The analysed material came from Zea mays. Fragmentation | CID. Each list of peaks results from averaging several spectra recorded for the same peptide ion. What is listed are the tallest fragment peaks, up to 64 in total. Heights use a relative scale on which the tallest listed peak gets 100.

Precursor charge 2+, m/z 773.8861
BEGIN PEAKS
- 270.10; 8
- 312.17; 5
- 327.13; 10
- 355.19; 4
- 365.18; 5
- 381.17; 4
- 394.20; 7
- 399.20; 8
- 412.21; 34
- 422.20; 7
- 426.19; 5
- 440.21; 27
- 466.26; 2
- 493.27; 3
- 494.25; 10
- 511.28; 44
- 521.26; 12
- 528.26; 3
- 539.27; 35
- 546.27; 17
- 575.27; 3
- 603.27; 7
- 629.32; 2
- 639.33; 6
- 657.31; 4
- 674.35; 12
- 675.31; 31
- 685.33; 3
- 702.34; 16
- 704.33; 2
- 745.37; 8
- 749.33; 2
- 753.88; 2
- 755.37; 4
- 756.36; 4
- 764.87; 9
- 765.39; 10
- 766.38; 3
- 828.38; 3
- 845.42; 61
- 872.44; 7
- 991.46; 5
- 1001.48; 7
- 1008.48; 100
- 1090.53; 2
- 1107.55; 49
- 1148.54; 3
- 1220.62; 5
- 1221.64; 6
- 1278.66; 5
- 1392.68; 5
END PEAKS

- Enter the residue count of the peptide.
  A total of 14 residues.

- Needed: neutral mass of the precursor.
  The value is 1545.758 Da, the product of (m/z − 1.00728) and 2.

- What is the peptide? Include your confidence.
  {"GPDGLVYAVEFSHR": "firm"}

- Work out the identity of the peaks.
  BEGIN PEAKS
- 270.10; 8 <b3>
- 312.17; 5 <y2>
- 327.13; 10 <b4>
- 355.19; 4 <?>
- 365.18; 5 <?>
- 381.17; 4 <?>
- 394.20; 7 <?>
- 399.20; 8 <y3>
- 412.21; 34 <a5>
- 422.20; 7 <b5-H2O>
- 426.19; 5 <?>
- 440.21; 27 <b5>
- 466.26; 2 <?>
- 493.27; 3 <?>
- 494.25; 10 <?>
- 511.28; 44 <a6>
- 521.26; 12 <b6-H2O>
- 528.26; 3 <y4-H2O>
- 539.27; 35 <b6>
- 546.27; 17 <y4>
- 575.27; 3 <?>
- 603.27; 7 <?>
- 629.32; 2 <?>
- 639.33; 6 <y11++>
- 657.31; 4 <y5-H2O>
- 674.35; 12 <a7>
- 675.31; 31 <y5>
- 685.33; 3 <?>
- 702.34; 16 <b7>
- 704.33; 2 <?>
- 745.37; 8 <y13++>
- 749.33; 2 <?>
- 753.88; 2 <?>
- 755.37; 4 <b8-H2O>
- 756.36; 4 <y6-H2O>
- 764.87; 9 <p-H2O++>
- 765.39; 10 <?>
- 766.38; 3 <?>
- 828.38; 3 <y7-NH3>
- 845.42; 61 <y7>
- 872.44; 7 <b9>
- 991.46; 5 <y8-NH3>
- 1001.48; 7 <b10>
- 1008.48; 100 <y8>
- 1090.53; 2 <y9-NH3>
- 1107.55; 49 <y9>
- 1148.54; 3 <b11>
- 1220.62; 5 <y10>
- 1221.64; 6 <y10 isotope>
- 1278.66; 5 <?>
- 1392.68; 5 <y12>
END PEAKS